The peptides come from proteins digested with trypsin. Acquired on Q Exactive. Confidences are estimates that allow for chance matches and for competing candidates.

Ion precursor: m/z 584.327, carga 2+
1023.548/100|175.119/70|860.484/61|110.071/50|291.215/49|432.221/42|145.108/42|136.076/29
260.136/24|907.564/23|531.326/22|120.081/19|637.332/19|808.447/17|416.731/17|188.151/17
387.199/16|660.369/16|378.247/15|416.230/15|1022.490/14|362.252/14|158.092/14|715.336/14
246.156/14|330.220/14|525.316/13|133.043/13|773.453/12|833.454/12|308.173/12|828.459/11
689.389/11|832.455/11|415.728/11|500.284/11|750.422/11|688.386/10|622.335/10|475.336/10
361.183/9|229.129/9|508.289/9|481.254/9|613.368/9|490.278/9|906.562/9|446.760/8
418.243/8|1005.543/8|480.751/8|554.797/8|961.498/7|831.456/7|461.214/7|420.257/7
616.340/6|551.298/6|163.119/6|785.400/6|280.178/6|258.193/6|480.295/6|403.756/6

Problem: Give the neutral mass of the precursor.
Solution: Using (m/z − 1.00728) × 2, the mass is 1166.639 Da.

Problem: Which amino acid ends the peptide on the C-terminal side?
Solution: Arginine, R.

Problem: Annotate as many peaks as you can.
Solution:
* 175.119 = y1 +R
* 246.156 = y2 +A
* 418.243 = y4 +TA
* 531.326 = y5 +L
* 660.369 = y6 +E
* 773.453 = y7 +L
* 860.484 = y8 +S
* 308.173 = b1 +[+144.1021]-Y
* 508.289 = b3 +SL
* 637.332 = b4 +E
* 750.422 = b5 +L
* 158.092 = y1-NH3
* 229.129 = y2-NH3
* 490.278 = b3-H2O
* 833.454 = b6-H2O
* 280.178 = a1
* 480.295 = a3
* 136.076 = Imm-Y
* 145.108 = whole tag

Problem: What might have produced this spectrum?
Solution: {"[+144.1021]-YSLELTAAR": "confident"}

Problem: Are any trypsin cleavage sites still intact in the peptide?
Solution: Zero missed sites.